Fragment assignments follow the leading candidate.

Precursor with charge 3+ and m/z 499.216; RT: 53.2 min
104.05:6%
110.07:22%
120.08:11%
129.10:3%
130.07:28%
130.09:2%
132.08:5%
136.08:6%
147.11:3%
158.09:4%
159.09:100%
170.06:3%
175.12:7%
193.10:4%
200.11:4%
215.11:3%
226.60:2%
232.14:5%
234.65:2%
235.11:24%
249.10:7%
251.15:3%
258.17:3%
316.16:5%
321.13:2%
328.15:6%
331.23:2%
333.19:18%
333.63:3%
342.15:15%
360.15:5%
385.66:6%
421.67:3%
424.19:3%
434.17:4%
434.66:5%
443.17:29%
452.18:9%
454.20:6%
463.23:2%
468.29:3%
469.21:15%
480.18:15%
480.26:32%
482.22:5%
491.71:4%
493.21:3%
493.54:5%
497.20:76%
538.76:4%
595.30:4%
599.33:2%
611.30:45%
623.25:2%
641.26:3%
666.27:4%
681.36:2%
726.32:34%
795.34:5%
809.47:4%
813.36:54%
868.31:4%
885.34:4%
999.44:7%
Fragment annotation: 175.12 y1, 232.14 y2, 333.19 y3, 480.26 y4, 611.30 y5, 726.32 y6, 813.36 y7, 999.44 y8, 200.11 b1, 360.15 b2, 497.20 b3, 249.10 b3^2, 342.15 b4^2, 385.66 b5^2, 885.34 b6, 443.17 b6^2, 158.09 y1-17, 215.11 y2-17, 316.16 y3-17, 463.23 y4-17, 795.34 y7-18, 491.71 y8-17^2, 480.18 b3-17, 333.63 b4-17^2, 868.31 b6-17, 434.17 b6-18^2, 434.66 b6-17^2, 469.21 a3, 493.21 prec-18^3, 493.54 prec-17^3, 104.05 immonium M, 110.07 immonium H, 120.08 immonium F, 159.09 immonium W
Peptide: [Carbamyl]-RC[Carbamidomethyl]HWSDMFTGR
ID confidence: 99%
Calculated mass: 1494.6245 Da | Intensity explained: 78% | Bonds covered: 10 of 10 | Protein: Ran GTPase-activating protein 1 (RANGAP1, P46060) | Protein positions: 81-91 | Species: Homo sapiens

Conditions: The material is from Homo sapiens. Experimental condition: strain: U2OS; treatment: untreated; time: 0 h; extract: His10-SUMO-2 conjugate purification (denaturing). Protease used: trypsin. Precursors were fragmented using HCD.